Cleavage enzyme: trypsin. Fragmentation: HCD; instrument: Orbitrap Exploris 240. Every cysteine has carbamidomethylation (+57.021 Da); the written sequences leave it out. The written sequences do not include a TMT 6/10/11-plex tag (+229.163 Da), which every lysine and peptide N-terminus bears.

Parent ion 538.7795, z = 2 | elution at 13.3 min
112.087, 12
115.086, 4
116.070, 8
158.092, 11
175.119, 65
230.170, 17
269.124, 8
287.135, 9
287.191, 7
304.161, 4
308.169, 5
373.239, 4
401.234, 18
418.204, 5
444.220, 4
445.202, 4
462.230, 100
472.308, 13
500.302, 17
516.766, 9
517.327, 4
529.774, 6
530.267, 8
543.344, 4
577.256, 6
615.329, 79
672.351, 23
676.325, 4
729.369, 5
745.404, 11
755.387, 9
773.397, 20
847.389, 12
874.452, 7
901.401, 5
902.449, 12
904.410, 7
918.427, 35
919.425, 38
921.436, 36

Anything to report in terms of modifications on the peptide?
Modifications to report: none.

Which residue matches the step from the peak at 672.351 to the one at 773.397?
The gap amounts to 101.046; the matching residue is threonine (T) at residue mass 101.048.

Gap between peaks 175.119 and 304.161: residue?
The residue mass of glutamate (E) is 129.043, which matches the gap of 129.042.

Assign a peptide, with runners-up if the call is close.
{"GNVDGTER": 0.99}

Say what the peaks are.
112.087 -> imm. R-NH3, 158.092 -> y1-NH3+, 175.119 -> y1+, 230.170 -> intact tag, 287.135 -> y2-NH3+, 287.191 -> b1+, 304.161 -> y2+, 373.239 -> a2+, 401.234 -> b2+, 444.220 -> y4-H2O+, 445.202 -> y4-NH3+, 462.230 -> y4+, 472.308 -> a3+, 500.302 -> b3+, 529.774 -> parent-H2O++, 530.267 -> parent-NH3++, 577.256 -> y5+, 615.329 -> b4+, 672.351 -> b5+, 676.325 -> y6+, 745.404 -> a6+, 755.387 -> b6-H2O+, 773.397 -> b6+, 902.449 -> b7+